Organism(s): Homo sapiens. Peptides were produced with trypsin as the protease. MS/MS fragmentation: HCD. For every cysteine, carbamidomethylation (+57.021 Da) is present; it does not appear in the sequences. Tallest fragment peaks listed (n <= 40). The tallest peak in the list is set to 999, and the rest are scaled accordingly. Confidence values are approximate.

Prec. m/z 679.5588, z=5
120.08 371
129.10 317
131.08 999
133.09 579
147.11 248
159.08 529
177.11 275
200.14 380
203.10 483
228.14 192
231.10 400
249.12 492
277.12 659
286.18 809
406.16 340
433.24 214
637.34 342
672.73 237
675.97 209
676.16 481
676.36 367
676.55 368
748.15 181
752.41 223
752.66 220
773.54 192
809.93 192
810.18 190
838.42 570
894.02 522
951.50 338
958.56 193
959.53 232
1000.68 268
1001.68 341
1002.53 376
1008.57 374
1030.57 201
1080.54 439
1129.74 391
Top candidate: SATEEDTIRMMITQGNMQLKELEKTLALAK 0.60; alternatively none of these 0.40
Measured neutral mass: 3392.758 Da
Fragment ions:
129.10  y1-18
131.08  a2
147.11  y1
159.08  b2
200.14  y2-18
286.18  int TLA
676.16  parent-17^5+
676.36  parent-17^5+ iso1
676.55  parent-17^5+ iso2
894.02  y16^2+
959.53  y25^3+
1002.53  y26^3+
1008.57  y18^2+